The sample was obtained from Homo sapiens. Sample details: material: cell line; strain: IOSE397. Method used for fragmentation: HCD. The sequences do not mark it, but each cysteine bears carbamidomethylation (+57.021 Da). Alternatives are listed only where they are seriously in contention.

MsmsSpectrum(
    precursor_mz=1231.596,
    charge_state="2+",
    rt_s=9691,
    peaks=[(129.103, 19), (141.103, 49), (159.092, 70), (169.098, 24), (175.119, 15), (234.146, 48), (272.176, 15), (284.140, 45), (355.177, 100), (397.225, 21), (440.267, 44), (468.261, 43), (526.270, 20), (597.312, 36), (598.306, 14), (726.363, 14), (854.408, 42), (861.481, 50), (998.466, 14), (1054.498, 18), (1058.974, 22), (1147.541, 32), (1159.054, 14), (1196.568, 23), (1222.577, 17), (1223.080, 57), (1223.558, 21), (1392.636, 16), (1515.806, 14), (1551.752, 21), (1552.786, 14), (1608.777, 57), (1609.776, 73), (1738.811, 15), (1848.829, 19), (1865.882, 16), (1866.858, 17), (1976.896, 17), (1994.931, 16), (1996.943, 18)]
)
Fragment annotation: y2+ = 234.146, y7+ = 861.481, y12+ = 1551.752, y13+ = 1608.777, y15+ = 1865.882, y16+ = 1994.931, y17++ = 1054.498, y18++ = 1147.541, b2+ = 169.098, b3+ = 355.177, b4+ = 468.261, b5+ = 597.312, b7+ = 854.408, y1-H2O+ = 129.103, y15-NH3+ = 1848.829, y16-H2O+ = 1976.896, a2+ = 141.103, a4+ = 440.267, precursor-H2O++ = 1222.577, precursor-NH3++ = 1223.080, internal-PW = 284.140, internal-PWI = 397.225, internal-PWIE = 526.270, imm. W = 159.092, y13+ M+1 = 1609.776
Interpretation: APWIEQEGPEYWDRETQISK
Confidence: 90%
Also possible: none found
Mods: none
Formula: C111H160N28O36
Calculated mass: 2461.1550 Da
Share of listed intensity explained: 80%
Bonds covered: 8 of 19